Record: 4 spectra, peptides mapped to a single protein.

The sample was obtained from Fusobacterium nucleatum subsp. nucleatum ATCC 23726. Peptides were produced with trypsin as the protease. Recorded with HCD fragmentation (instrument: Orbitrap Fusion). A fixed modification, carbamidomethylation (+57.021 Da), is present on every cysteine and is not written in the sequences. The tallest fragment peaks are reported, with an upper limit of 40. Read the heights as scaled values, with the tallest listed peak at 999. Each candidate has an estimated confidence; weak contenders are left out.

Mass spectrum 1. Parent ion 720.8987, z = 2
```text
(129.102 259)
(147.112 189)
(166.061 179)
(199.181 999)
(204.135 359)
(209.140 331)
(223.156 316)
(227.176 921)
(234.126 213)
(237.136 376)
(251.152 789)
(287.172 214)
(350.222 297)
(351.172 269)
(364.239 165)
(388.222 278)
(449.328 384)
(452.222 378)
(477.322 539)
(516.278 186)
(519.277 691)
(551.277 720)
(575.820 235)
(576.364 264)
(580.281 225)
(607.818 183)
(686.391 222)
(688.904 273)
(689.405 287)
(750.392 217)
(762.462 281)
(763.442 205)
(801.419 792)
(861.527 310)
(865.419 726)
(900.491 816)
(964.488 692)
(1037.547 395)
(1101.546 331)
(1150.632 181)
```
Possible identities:
#1 IILHVDAVQTM[Oxidation]GK (99%)
Matched peaks: 199.181 a2; 227.176 b2; 900.491 y9-CH4SO; 801.419 y8-CH4SO; 251.152 LH internal; 865.419 y8; 551.277 y10++; 964.488 y9; 519.277 y10-CH4SO++; 477.322 b4; 1037.547 y10-CH4SO; 449.328 a4; 452.222 y4; 237.136 HV internal; 204.135 y2; 209.140 HV-CO internal; 1101.546 y10; 223.156 LH-CO internal; 861.527 b8; 350.222 LHV internal; 689.405 precursor-CH4SO++ isotope; 762.462 b7; 388.222 y4-CH4SO; 688.904 precursor-CH4SO++; 351.172 y3; 129.102 y1-H2O; 575.820 y11-CH4SO++; 580.281 y5; 686.391 y7-CH4SO; 750.392 y7; 287.172 y3-CH4SO; 147.112 y1; 516.278 y5-CH4SO; 607.818 y11++; 1150.632 y11-CH4SO; 364.239 ILH internal

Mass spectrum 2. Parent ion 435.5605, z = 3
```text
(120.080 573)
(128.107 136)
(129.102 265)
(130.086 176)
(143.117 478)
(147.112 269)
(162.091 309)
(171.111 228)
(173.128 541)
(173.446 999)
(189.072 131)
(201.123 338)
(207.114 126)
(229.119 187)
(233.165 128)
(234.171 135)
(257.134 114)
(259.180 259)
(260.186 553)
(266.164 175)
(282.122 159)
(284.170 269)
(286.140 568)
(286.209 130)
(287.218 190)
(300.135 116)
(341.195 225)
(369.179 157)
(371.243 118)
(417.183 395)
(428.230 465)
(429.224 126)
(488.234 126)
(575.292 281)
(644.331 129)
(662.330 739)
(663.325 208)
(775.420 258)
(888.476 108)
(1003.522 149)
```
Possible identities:
#1 MGIDLLSFSGHK (99%)
Matched peaks: 662.330 y6; 120.080 immonium F; 286.140 GID internal; 428.230 y4; 417.183 b4; 575.292 y5; 147.112 y1; 284.170 y2; 129.102 y1-H2O; 775.420 y7; 341.195 y3; 130.086 y1-NH3; 266.164 y2-H2O; 282.122 SGH internal; 1003.522 y9; 189.072 b2; 644.331 y6-H2O; 888.476 y8

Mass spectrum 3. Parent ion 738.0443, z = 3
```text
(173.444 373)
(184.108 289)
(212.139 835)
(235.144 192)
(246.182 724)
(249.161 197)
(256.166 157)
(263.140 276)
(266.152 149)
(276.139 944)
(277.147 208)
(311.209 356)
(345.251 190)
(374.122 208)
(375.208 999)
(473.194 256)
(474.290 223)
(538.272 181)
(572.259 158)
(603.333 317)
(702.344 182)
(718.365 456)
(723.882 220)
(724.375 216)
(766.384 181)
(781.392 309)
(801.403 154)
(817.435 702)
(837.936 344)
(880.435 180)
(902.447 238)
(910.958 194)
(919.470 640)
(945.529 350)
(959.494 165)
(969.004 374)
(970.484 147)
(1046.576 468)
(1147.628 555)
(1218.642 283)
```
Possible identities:
#1 M[Oxidation]KVYLDNNATTKVDEEVVK (99%)
Matched peaks: 375.208 b3; 276.139 b2; 212.139 b2-CH4SO; 246.182 y2; 817.435 y7; 919.470 y16++; 1147.628 y10; 1046.576 y9; 718.365 y6; 969.004 y17++; 311.209 b3-CH4SO; 945.529 y8; 837.936 y15++; 603.333 y5; 781.392 y14++; 263.140 VY internal; 474.290 y4; 723.882 y13++; 374.122 DEE internal; 910.958 y16-NH3++; 235.144 VY-CO internal; 345.251 y3; 538.272 b4; 766.384 b6; 880.435 b7

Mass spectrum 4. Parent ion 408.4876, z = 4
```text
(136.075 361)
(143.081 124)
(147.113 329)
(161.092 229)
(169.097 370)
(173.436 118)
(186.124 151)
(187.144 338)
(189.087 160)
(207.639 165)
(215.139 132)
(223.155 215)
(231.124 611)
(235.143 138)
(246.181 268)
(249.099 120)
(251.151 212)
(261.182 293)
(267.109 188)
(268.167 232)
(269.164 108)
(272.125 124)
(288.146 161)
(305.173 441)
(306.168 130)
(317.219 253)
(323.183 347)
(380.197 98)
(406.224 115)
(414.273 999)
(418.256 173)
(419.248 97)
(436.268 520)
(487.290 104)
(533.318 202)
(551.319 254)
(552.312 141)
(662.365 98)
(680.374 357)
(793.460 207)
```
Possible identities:
#1 GKHIITSTIEHPAVK (99%)
Matched peaks: 414.273 y4; 436.268 b4; 305.173 b3-H2O; 169.097 b2-NH3; 680.374 y6; 323.183 b3; 187.144 IT-CO internal; 147.113 y1; 246.181 y2; 317.219 y3; 268.167 PAV internal; 161.092 TS-CO internal; 223.155 HI-CO internal; 251.151 HI internal; 793.460 y7; 267.109 EH internal; 418.256 b4-H2O; 207.639 y4++; 189.087 TS internal; 186.124 b2; 215.139 IT internal; 249.099 EH-H2O internal; 662.365 y6-H2O; 419.248 b4-NH3

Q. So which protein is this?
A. Cysteine desulfurase (nifS, D5RE20).

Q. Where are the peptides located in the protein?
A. MKVYLDNNATTKVDEEVVK (1-19), GKHIITSTIEHPAVK (89-103), IILHVDAVQTMGK (170-182), MGIDLLSFSGHK (190-201).

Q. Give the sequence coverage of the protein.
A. Covered residues: 59/397 (15%).